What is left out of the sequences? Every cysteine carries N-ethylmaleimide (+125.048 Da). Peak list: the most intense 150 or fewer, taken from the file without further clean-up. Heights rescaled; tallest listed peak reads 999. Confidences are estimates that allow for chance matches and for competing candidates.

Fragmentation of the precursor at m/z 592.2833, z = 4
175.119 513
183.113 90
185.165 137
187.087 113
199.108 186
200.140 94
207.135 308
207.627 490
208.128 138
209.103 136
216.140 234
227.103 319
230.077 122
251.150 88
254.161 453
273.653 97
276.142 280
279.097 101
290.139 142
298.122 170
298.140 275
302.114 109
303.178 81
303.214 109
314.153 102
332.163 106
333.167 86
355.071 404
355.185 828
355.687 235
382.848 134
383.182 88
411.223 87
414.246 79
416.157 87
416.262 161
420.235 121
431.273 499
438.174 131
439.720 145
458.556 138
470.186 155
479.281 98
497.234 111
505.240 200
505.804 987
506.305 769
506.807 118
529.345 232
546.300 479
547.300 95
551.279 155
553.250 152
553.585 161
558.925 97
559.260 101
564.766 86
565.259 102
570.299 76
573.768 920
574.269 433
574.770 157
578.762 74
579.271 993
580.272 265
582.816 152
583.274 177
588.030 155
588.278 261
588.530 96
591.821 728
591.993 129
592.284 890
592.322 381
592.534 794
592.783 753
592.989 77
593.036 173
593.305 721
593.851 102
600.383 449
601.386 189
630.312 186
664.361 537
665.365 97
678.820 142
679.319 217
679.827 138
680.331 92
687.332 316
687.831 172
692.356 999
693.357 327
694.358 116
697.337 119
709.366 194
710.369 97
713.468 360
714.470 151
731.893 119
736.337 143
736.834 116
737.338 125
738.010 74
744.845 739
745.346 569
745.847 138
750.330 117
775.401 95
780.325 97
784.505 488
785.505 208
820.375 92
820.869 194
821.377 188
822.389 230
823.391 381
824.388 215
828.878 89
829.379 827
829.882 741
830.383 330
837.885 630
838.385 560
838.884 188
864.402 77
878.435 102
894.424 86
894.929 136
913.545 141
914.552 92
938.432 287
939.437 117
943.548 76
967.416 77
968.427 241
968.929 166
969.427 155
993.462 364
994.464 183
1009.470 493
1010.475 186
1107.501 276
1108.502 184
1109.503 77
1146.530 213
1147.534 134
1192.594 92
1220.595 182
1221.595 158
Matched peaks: 175.119 y1, 207.627 y3-17^2, 208.128 y3-17^2 M+1, 209.103 internal HA, 216.140 y3^2, 230.077 internal DN, 251.150 internal LH, 254.161 b2, 273.653 y4^2, 279.097 internal DY, 290.139 b4^2, 302.114 internal WD, 303.214 y2, 355.185 y5^2, 355.687 y5^2 M+1, 382.848 y9^3, 383.182 y9^3 M+1, 414.246 y3-17, 416.157 internal WDN, 431.273 y3, 438.174 internal HAND, 439.720 b6^2, 458.556 y11^3, 497.234 b7^2, 505.240 y8^2, 546.300 y4, 547.300 y4 M+1, 551.279 a4, 558.925 y13^3, 559.260 y13^3 M+1, 564.766 y9-18^2, 565.259 y9-17^2, 573.768 y9^2, 574.269 y9^2 M+1, 574.770 y9^2 M+2, 579.271 b4, 580.272 b4 M+1, 588.030 prec-17^4, 588.278 prec-17^4 M+1, 588.530 prec-17^4 M+2, 592.284 prec^4, 592.534 prec^4 M+1, 592.783 prec^4 M+2, 593.036 prec^4 M+3, 630.312 y10^2, 664.361 a5, 665.365 a5 M+1, 678.820 y11-17^2, 679.319 y11-17^2 M+1, 687.332 y11^2, 687.831 y11^2 M+1, 692.356 b5, 693.357 b5 M+1, 694.358 b5 M+2, 709.366 y5, 710.369 y5 M+1, 736.337 y12-17^2, 736.834 y12-17^2 M+1, 737.338 y12-17^2 M+2, 744.845 y12^2, 745.346 y12^2 M+1, 745.847 y12^2 M+2, 820.375 b13-18^2, 820.869 b13-17^2, 821.377 b13-17^2 M+1, 828.878 y13-18^2, 829.379 b13^2, 829.882 b13^2 M+1, 830.383 b13^2 M+2, 837.885 y13^2, 838.385 y13^2 M+1, 838.884 y13^2 M+2, 878.435 b6, 894.424 y14^2, 894.929 y14^2 M+1, 938.432 y7, 939.437 y7 M+1, 968.427 b15^2, 968.929 b15^2 M+1, 969.427 b15^2 M+2, 993.462 b7, 994.464 b7 M+1, 1009.470 y8, 1010.475 y8 M+1, 1107.501 b8, 1108.502 b8 M+1, 1109.503 b8 M+2, 1146.530 y9, 1147.534 y9 M+1, 1192.594 a9, 1220.595 b9, 1221.595 b9 M+1
Peptide call: RPPCIWDNLHANDYDQKR
Confidence in the match: high
Could also be: none in contention
Formula: C103H152N32O31S; Precursor error: +0.8 ppm; Matched intensity: 67%; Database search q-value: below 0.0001; Protein: protein O-GlcNAcase (Oga, Q9VDC9); Protein positions: 230-247; Protein's organism: Drosophila melanogaster; Observed mass: 2365.104 Da

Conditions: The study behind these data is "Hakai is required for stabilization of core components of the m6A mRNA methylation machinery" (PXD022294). organism=Drosophila melanogaster. Conditions of this sample: strain: S2R+; material: cells; genotype: control knockdown (lacZ dsRNA). Proteolysis was carried out with trypsin. Peptides were fragmented with HCD and the spectra were recorded on Q Exactive Plus.